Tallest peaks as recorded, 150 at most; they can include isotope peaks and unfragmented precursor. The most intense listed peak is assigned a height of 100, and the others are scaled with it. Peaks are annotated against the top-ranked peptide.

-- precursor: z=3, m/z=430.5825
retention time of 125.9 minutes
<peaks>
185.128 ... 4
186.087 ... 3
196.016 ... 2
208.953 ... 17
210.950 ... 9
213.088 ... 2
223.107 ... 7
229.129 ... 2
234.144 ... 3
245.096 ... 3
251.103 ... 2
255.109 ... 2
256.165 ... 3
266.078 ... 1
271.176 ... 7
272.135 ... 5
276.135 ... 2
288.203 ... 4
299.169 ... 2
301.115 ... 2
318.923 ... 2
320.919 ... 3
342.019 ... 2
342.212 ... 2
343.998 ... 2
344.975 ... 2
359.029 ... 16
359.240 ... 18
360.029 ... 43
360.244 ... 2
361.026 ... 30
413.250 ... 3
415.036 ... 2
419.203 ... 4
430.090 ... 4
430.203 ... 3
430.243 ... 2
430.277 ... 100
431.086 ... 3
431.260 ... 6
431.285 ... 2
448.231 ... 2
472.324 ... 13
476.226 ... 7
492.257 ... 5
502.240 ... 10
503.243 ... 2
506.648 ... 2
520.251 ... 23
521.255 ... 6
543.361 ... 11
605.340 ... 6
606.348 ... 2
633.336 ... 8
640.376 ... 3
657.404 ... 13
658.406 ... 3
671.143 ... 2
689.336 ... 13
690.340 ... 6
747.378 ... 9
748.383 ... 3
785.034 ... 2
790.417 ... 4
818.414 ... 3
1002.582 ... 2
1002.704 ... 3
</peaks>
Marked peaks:
b_2-NH3: 255.11
int ALA: 256.17
y_2-NH3: 271.18
b_2: 272.14
y_2: 288.20
int INA: 299.17
y_3-NH3: 342.21
y_3: 359.24
y_3 13C: 360.24
b_3: 419.20
y_4: 472.32
a_4: 492.26
b_4-H2O: 502.24
b_4-H2O 13C: 503.24
b_4: 520.25
b_4 13C: 521.26
y_5: 543.36
a_5: 605.34
a_5 13C: 606.35
b_5: 633.34
y_6-NH3: 640.38
y_6: 657.40
y_6 13C: 658.41
b_6: 747.38
b_6 13C: 748.38
a_7: 790.42
b_7: 818.41
Ranking:
1. RDFTINALALR (very strong, 99%)
Precursor error: +0.4 ppm; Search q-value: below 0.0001; From protein: PolyA polymerase family protein (CT0990, Q8KDQ5); Position in protein: 124-134; Protein's organism: Chlorobaculum tepidum; Stretches of unproven order: R1-D2, L10-R11

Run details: The sample was sourced from Chlorobaculum tepidum TLS. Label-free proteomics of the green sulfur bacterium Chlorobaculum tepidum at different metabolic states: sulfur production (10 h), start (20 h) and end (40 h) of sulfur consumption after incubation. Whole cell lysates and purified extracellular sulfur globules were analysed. Experimental condition: material: whole cell lysate; time: 20 hours post incubation. Protease for the digest: trypsin. The experiment used HCD for fragmentation.